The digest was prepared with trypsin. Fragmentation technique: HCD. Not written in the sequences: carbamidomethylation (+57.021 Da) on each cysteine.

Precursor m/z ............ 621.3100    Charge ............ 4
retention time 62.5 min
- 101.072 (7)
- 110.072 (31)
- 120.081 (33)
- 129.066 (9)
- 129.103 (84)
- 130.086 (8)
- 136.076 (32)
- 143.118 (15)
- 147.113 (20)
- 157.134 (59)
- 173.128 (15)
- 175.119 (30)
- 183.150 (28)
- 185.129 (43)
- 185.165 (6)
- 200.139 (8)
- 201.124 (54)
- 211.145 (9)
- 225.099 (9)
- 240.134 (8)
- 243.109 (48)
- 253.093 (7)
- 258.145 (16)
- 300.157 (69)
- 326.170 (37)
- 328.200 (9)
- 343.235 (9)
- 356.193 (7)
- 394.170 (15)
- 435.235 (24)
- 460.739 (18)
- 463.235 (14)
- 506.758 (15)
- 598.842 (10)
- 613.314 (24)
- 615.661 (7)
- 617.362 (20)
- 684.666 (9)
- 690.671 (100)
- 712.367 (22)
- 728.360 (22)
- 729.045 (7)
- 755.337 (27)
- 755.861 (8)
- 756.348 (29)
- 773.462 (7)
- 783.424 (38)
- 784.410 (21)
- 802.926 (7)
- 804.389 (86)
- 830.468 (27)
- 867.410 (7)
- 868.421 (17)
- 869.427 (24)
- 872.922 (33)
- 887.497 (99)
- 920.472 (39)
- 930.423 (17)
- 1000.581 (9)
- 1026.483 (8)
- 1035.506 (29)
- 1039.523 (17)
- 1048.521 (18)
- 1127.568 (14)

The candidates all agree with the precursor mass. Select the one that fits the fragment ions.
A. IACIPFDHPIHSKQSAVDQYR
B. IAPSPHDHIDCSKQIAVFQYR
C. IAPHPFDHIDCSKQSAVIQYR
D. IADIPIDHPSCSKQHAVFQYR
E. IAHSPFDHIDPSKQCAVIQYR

Option D.

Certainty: confident, 99%
Peaks accounted for:
690.671: y17³⁺
804.389: y13²⁺
300.157: b3
157.134: a2
185.129: b2
920.472: y7
783.424: y6
326.170: int(DIP)
120.081: imm. F
872.922: y14²⁺
136.076: imm. Y
110.072: imm. H
175.119: y1
1035.506: y17²⁺
183.150: int(IP-CO)
613.314: y4
712.367: y5
728.360: y18³⁺
460.739: y7²⁺
1048.521: y8
930.423: y15²⁺
225.099: int(DH-CO)
211.145: int(IP)
755.861: y12²⁺
1026.483: y17-H2O²⁺
253.093: int(DH)
101.072: imm. Q